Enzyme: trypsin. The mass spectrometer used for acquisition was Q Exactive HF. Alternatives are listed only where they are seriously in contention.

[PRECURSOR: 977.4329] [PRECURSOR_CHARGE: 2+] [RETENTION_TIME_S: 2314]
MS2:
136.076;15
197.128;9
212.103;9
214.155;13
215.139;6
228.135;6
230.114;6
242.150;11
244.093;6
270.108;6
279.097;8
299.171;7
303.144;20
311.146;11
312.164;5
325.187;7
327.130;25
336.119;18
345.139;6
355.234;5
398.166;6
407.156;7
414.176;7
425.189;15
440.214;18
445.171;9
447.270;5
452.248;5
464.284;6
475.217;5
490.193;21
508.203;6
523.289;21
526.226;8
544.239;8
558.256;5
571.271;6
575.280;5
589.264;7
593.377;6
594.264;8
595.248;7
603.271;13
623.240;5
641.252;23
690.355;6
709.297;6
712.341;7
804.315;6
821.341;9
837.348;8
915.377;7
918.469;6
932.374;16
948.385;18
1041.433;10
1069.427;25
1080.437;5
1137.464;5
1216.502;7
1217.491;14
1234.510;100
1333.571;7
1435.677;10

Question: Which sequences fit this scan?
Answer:
1. YDGATIVPGDQGADYQHF (99%)

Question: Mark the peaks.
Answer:
136.076  Imm-Y
197.128  internal-VP
212.103  internal-GAT-H2O
215.139  internal-TI
230.114  internal-GAT
244.093  internal-DQ
270.108  internal-PGD
279.097  b2
303.144  y2
336.119  b3
345.139  internal-DGAT
398.166  internal-PGDQ
407.156  b4
414.176  y3-NH3
490.193  b5-H2O
508.203  b5
526.226  internal-PGDQGA
594.264  y4
603.271  b6-H2O
709.297  y5
837.348  y7
948.385  y8-NH3
1080.437  y9
1137.464  y10
1216.502  y11-H2O
1217.491  y11-NH3
1234.510  y11
1333.571  y12

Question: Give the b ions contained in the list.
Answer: b2, b3, b4 and b5.

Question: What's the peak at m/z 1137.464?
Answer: The ion at m/z 1137.464 is y10, corresponding to the last 10 residues (GDQGADYQHF), charge 1+.

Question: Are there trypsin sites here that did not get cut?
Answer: Zero.

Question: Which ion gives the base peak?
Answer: The m/z 1234.510 peak is y11, meaning the last 11 residues (PGDQGADYQHF), charge 1+.